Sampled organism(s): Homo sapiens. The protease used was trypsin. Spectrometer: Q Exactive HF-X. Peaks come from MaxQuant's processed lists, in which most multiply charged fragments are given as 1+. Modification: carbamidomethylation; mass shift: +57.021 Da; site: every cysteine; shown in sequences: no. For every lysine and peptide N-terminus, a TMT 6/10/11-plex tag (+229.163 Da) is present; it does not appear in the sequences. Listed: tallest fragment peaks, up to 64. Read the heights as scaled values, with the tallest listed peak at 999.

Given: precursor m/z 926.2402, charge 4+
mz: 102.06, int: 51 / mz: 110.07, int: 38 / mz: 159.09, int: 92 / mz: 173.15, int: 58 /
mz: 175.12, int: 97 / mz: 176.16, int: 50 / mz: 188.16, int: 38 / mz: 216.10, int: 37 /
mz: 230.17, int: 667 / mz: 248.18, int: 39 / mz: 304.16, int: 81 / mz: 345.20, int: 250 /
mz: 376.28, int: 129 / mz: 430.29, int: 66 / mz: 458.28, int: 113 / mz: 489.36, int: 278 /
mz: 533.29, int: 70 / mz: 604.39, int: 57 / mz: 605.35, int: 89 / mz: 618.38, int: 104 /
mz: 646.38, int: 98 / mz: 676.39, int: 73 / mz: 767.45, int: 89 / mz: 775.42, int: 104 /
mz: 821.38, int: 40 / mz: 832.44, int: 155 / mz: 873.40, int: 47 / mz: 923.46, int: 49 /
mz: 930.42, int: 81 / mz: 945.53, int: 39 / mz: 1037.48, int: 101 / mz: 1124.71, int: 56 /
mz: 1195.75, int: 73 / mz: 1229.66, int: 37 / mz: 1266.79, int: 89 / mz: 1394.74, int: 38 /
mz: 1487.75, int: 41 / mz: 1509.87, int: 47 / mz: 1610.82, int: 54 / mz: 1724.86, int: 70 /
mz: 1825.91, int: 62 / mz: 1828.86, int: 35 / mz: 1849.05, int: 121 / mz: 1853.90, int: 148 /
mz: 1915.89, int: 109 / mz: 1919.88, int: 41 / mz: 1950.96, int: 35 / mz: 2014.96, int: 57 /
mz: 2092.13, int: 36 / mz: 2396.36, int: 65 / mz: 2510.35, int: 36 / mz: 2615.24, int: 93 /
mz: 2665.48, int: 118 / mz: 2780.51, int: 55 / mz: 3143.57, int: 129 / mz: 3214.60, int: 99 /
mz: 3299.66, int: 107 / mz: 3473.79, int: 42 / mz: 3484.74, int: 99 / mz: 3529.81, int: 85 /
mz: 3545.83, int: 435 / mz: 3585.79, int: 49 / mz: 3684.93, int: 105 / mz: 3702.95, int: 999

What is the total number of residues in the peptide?
Number of residues: 24.

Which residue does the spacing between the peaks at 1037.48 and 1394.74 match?
Gap of 357.26 observed, consistent with residue mass 357.26 for lysine (K) with a TMT 6/10/11-plex tag.

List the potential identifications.
DIFAMDDKSENEPIENEAAKYDLK, high

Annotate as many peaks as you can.
230.17	tag ion
489.36	y2
345.20	b1
1853.90	b12
376.28	y1
1849.05	y12
2665.48	y17
458.28	b2
1037.48	b7
605.35	b3
767.45	y4
1266.79	y7
676.39	b4
1195.75	y6
1724.86	b11
430.29	a2
1825.91	a12
604.39	y3
1124.71	y5
2780.51	y18
1610.82	b10
102.06	E immonium
1509.87	y9
1394.74	b8
2092.13	y14
1950.96	b13

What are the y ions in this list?
y1, y2, y3, y4, y5, y6, y7, y9, y12, y14, y17 and y18.